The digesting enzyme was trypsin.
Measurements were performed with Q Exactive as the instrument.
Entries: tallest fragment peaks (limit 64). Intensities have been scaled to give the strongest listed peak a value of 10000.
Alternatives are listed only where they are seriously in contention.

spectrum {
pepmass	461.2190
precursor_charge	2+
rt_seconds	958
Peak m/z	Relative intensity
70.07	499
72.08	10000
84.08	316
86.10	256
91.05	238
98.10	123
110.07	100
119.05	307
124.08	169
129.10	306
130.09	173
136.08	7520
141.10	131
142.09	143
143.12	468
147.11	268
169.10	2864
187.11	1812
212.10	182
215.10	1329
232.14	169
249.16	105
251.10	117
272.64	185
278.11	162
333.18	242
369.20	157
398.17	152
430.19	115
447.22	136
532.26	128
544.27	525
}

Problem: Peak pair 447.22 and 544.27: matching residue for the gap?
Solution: The residue matching the gap of 97.05 is proline (P), residue mass 97.05.

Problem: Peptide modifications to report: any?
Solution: No, there is none to report.

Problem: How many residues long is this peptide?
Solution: Length: 8 residues.

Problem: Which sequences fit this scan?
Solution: VDYPNGEK, probability 99%

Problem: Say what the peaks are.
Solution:
  147.11 y1
  333.18 y3
  447.22 y4
  544.27 y5
  272.64 y5^2
  215.10 b2
  129.10 y1-H2O
  130.09 y1-NH3
  430.19 y4-NH3
  187.11 a2
  212.10 int. PN
  398.17 int. PNGE
  70.07 imm. P
  72.08 imm. V
  84.08 imm. K-NH3
  136.08 imm. Y

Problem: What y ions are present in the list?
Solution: y1, y3, y4 and y5.

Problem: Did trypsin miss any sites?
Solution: No missed cleavages.